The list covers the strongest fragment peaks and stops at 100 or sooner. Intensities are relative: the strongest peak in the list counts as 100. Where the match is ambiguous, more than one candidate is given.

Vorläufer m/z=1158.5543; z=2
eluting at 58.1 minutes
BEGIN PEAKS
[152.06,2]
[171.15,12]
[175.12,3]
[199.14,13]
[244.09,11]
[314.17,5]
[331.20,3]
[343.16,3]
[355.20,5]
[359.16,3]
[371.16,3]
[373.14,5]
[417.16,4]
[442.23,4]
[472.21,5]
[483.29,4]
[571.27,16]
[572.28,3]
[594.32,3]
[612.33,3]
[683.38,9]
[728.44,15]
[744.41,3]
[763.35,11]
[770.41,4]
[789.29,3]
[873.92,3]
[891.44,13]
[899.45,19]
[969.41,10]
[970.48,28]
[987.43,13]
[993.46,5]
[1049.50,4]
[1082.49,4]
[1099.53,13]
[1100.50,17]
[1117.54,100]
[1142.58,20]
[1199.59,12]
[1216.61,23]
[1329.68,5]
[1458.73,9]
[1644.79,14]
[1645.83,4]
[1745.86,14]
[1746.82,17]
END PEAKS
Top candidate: VVDQETGEEIVPEKKEASEAE - very high
Modified residues: none; Formula: C97H158N24O41; Calculated monoisotopic mass: 2315.1016 Da; Precursor mass error: -3.3 ppm; Explained intensity: 73%; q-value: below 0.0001; Taxon: Ruegeria pomeroyi; Stretches of unproven order: G7-E8, P12-E13, K15-E19, A20-E21
Annotated peaks: y10 at 1117.54, y11 at 1216.61, b10 at 1100.50, b5 at 571.27, y16 at 1745.86, y15 at 1644.79, b2 at 199.14, y10-H2O at 1099.53, b9 at 987.43, y8 at 891.44, b11 at 1199.59, a2 at 171.15, internal DQ at 244.09, y7 at 763.35, b9-H2O at 969.41, y13 at 1458.73, internal PEKKEA at 683.38, internal DQE at 373.14, internal PEK at 355.20, b3 at 314.17, y12 at 1329.68, internal VDQE at 472.21, y18-NH3²⁺ at 993.46, internal PEKK at 483.29, b4 at 442.23, b10-H2O at 1082.49, y4-H2O at 417.16, b19²⁺ at 1049.50, internal VDQ at 343.16, internal QET at 359.16

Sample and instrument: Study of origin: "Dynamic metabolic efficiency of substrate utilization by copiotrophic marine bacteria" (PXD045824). The study's record names Alteromonas macleodii and Ruegeria pomeroyi DSS-3. The sample: strain: DSS-3; material: cells; medium: acetate. Peptides were generated by digestion with trypsin. For these measurements the instrument was Orbitrap Fusion.